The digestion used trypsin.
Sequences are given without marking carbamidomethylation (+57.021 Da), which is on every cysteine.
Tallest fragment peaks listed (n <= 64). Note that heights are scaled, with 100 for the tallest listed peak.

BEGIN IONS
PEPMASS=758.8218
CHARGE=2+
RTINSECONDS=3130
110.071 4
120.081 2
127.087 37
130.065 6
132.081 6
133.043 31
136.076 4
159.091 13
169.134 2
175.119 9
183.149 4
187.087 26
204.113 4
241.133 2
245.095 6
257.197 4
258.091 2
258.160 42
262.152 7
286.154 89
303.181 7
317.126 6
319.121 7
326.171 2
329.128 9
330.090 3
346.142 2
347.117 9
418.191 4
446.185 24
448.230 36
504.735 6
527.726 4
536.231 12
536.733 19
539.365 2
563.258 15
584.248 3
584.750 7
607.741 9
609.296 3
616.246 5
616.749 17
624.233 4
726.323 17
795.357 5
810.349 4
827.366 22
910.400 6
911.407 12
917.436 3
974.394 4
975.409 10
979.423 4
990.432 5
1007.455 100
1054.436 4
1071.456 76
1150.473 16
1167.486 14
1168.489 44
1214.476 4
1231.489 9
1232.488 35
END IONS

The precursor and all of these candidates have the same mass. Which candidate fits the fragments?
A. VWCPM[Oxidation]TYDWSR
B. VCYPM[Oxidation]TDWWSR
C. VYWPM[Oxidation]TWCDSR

A
The number of matched b and y ions is 13 for A, 3 for B and 2 for C.

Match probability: 99%
Marked peaks: 133.043 (immonium C(cam)) | 136.076 (immonium Y) | 159.091 (immonium W) | 175.119 (y1) | 245.095 (internal PM[Oxidation]) | 258.091 (internal CP) | 258.160 (a2) | 262.152 (y2) | 286.154 (b2) | 319.121 (internal WC-CO) | 346.142 (internal PM[Oxidation]T) | 347.117 (internal WC) | 418.191 (a3) | 446.185 (b3) | 448.230 (y3) | 536.231 (y8^2+) | 563.258 (y4) | 584.248 (y9-CH4SO^2+) | 616.246 (y9^2+) | 624.233 (internal PM[Oxidation]TYD) | 726.323 (y5) | 810.349 (y6-NH3) | 827.366 (y6) | 910.400 (y7-CH4SO) | 974.394 (y7) | 1007.455 (y8-CH4SO) | 1054.436 (y8-NH3) | 1071.456 (y8) | 1167.486 (y9-CH4SO) | 1231.489 (y9)